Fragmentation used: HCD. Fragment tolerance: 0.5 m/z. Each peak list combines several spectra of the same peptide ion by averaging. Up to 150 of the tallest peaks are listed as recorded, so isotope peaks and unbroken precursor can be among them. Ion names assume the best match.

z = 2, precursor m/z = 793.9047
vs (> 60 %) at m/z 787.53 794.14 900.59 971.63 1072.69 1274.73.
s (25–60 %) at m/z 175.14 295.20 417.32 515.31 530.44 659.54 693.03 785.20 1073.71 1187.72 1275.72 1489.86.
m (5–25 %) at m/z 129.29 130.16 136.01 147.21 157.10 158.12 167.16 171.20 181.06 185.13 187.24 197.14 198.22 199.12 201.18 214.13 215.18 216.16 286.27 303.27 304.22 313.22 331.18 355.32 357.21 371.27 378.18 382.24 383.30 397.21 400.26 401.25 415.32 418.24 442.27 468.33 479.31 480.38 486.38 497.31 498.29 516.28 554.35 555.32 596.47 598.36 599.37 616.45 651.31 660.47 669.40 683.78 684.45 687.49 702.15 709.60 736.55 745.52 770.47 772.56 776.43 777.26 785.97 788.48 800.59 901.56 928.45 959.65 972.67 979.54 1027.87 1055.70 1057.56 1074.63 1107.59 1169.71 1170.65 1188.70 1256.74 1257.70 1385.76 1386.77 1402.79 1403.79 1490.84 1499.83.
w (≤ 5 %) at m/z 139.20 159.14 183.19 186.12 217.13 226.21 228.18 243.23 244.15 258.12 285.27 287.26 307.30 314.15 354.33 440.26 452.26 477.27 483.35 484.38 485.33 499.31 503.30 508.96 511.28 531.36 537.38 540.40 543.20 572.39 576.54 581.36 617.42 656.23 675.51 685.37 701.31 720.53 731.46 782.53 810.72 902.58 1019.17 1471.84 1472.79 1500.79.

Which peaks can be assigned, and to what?
175.14 y1 +R, 304.22 y2 +E, 417.32 y3 +L, 530.44 y4 +I, 659.54 y5 +E, 787.53 y6 +Q, 900.59 y7 +L, 971.63 y8 +A, 486.38 y8²⁺, 1072.69 y9 +T, 1187.72 y10 +D, 1274.73 y11 +S, 1402.79 y12 +Q, 1489.86 y13 +S, 185.13 b2 +PS, 313.22 b3 +Q, 400.26 b4 +S, 515.31 b5 +D, 616.45 b6 +T, 687.49 b7 +A, 800.59 b8 +L, 928.45 b9 +Q, 1057.56 b10 +E, 286.27 y2-H2O, 770.47 y6-NH3, 1169.71 y10-H2O, 1256.74 y11-H2O, 1257.70 y11-NH3, 1385.76 y12-NH3, 693.03 y12-H2O²⁺, 1471.84 y13-H2O, 167.16 b2-H2O, 295.20 b3-H2O, 382.24 b4-H2O, 497.31 b5-H2O, 598.36 b6-H2O, 669.40 b7-H2O, 782.53 b8-H2O, 285.27 a3, 157.10 a2 or y1-H2O, 785.20 prec-H2O²⁺, 401.25 b4 iso1, 418.24 y3 iso1, 516.28 b5 iso1, 531.36 y4 iso1, 660.47 y5 iso1, 788.48 y6 iso1, 901.56 y7 iso1, 972.67 y8 iso1, 1073.71 y9 iso1, 1188.70 y10 iso1, 1275.72 y11 iso1, 1386.77 y12-NH3 iso1, 1403.79 y12 iso1, 1490.84 y13 iso1

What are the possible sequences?
1. PSQSDTALQEILER	99%

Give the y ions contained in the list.
y1, y2, y3, y4, y5, y6, y7, y8, y9, y10, y11, y12 and y13.

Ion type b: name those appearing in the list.
b2, b3, b4, b5, b6, b7, b8, b9 and b10.

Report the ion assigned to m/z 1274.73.
The m/z 1274.73 peak is y11, meaning the last 11 residues (SDTALQEILER), charge 1+.